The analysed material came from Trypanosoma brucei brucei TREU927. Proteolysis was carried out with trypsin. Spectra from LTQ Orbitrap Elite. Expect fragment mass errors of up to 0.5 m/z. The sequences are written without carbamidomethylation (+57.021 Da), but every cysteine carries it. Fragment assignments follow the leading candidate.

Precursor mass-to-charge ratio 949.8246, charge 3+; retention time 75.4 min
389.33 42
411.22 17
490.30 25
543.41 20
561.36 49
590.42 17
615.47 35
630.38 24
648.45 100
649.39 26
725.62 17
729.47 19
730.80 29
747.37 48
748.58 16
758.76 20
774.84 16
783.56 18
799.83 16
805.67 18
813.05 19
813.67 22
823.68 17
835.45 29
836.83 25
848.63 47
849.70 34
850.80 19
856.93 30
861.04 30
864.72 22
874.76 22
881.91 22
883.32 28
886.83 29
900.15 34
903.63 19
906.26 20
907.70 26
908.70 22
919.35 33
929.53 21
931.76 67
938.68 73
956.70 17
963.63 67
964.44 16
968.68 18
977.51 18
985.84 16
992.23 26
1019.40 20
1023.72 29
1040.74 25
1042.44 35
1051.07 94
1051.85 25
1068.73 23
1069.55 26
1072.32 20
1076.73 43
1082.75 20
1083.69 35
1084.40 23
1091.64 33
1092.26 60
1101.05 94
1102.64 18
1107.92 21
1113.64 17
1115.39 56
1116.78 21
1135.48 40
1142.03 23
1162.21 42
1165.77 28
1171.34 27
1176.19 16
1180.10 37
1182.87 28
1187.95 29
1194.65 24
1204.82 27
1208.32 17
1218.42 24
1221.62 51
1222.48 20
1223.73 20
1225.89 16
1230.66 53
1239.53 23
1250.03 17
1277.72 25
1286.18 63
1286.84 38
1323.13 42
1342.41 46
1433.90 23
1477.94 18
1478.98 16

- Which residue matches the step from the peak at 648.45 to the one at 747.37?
  The two peaks differ by 98.92; this matches valine (V), residue mass 99.07.

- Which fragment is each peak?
  m/z 389.33: y4
m/z 490.30: y5 +T
m/z 561.36: y6 +A
m/z 648.45: y7 +S
m/z 747.37: y8 +V
m/z 848.63: y9 +T
m/z 963.63: y10 +D
m/z 1076.73: y11 +L
m/z 883.32: y17++
m/z 1072.32: y20++ +LQH
m/z 1221.62: y23++ +LAD
m/z 1286.18: y24++ +E
m/z 590.42: b5
m/z 1083.69: b9
m/z 1277.72: b11 +PP
m/z 1477.94: b13 +SI
m/z 813.05: b14++ +F
m/z 886.83: b15++ +F
m/z 1051.07: b18++ +LDT
m/z 1101.05: b19++ +V
m/z 1180.10: b21++ +SA
m/z 1323.13: b24++ +TGQ
m/z 543.41: y6-H2O
m/z 729.47: y8-H2O
m/z 929.53: b8-NH3
m/z 649.39: y7 13C
m/z 964.44: y10 13C
m/z 1478.98: b13 13C

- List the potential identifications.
  YIELADLQHPPSIFFLDTVSATGQGK
Estimated confidence: almost certain, 99%
Alternative assignments: n/a

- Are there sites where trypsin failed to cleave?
  None.